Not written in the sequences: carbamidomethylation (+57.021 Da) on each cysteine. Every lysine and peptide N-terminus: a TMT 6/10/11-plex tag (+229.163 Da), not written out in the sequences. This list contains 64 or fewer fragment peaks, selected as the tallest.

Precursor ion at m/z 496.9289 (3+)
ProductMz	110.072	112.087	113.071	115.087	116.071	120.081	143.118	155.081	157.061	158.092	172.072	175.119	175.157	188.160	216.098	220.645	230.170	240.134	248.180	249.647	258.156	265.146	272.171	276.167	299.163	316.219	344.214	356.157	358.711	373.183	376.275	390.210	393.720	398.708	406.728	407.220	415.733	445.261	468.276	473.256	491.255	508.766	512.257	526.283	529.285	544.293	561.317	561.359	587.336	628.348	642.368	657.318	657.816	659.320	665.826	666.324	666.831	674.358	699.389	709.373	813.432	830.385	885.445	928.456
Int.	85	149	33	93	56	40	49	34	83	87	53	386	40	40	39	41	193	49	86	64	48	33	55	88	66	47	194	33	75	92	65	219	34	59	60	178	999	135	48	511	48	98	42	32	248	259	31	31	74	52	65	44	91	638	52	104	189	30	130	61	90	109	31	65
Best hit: NEADNGLRNTR [0.99]
PTMs: only the fixed ones
Calculated monoisotopic mass: 1487.7644 Da
Intensity explained: 73%
Peak annotations:
175.119	y1
276.167	y2
390.210	y3
358.711	y6++
415.733	y7++
508.766	y9++
344.214	b1
473.256	b2
544.293	b3
659.320	b4
830.385	b6
158.092	y1-NH3
258.156	y2-H2O
373.183	y3-NH3
529.285	y4-NH3
265.146	y4-NH3++
642.368	y5-NH3
699.389	y6-NH3
813.432	y7-NH3
406.728	y7-H2O++
407.220	y7-NH3++
928.456	y8-NH3
526.283	b3-H2O
316.219	a1
445.261	a2
491.255	precursor-NH3+++
172.072	int NG
216.098	int NT
112.087	Imm-R-NH3
230.170	cleaved tag

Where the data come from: The enzyme used for digestion was trypsin.